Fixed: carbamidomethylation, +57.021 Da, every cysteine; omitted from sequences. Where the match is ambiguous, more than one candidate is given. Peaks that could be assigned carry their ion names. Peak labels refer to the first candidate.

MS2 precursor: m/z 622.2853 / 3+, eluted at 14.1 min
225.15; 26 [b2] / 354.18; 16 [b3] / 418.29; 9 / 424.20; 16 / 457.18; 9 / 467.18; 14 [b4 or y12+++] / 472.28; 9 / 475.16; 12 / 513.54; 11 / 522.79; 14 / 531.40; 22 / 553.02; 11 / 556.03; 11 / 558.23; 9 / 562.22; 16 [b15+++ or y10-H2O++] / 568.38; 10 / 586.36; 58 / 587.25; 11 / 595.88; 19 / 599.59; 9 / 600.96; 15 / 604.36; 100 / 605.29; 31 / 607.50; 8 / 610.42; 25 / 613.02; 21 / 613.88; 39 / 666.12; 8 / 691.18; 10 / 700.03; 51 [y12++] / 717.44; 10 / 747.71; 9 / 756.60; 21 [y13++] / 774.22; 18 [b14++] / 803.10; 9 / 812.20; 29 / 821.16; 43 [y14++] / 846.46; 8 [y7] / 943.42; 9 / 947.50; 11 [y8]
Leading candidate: SHELPCGHTQTVQAHY (90%)
Mods: only the fixed ones | Calculated monoisotopic mass: 1863.8322 Da | Matched intensity: 29% | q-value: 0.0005 | Protein's organism: Homo sapiens

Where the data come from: The sample was sourced from Homo sapiens. Recorded for this sample: method: Orbitrap Fusion Lumos, chymotrypsin digest, CID. The protein sample was treated with chymotrypsin for digestion. MS2 fragmentation method: CID. Fragment m/z values are accurate only to about 0.5.